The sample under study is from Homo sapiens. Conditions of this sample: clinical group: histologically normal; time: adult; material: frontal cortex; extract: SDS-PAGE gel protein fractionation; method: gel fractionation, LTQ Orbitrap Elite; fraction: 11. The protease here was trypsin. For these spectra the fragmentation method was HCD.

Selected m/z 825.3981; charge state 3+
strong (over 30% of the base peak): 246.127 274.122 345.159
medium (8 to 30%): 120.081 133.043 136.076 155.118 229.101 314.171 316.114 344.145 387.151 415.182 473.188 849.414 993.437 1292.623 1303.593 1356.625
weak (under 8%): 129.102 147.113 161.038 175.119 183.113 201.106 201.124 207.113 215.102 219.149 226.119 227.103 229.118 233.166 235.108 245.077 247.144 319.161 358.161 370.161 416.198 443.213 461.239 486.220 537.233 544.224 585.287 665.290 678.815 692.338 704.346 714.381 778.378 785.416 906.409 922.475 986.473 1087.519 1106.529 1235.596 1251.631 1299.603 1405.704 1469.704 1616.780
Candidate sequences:
1. C[Carbamidomethyl]LAAEDVVFIGPDTHAIQAM[Oxidation]GDK	confident
Mods: carbamidomethylation on C1 and oxidation on M20
Chemical formula: C106H168N28O36S2
Intensity explained: 70%
Bond coverage: 15 of 22
Protein: Propionyl-CoA carboxylase alpha chain, mitochondrial (PCCA, P05165)
Taxon: Homo sapiens
What each peak is:
246.127,a2
345.159,b3
274.122,b2
1292.623,y13-CH4SO
1356.625,y13
387.151,int AAED
133.043,a1
120.081,Imm-F
316.114,int AED
415.182,int AEDV
344.145,int EDV
849.414,y8
314.171,int DVV
147.113,y1
416.198,b4
247.144,int VF
129.102,y1-H2O
785.416,y8-CH4SO
1299.603,y12
778.378,y7
245.077,int ED
443.213,int EDVV
1235.596,y12-CH4SO
1469.704,y14
665.290,y6
986.473,y9
537.233,y5
461.239,int DVVF
1405.704,y14-CH4SO
922.475,y9-CH4SO
215.102,int DV
319.161,y3
1087.519,y10
714.381,y7-CH4SO
219.149,int VF-CO
1616.780,y15
678.815,y13++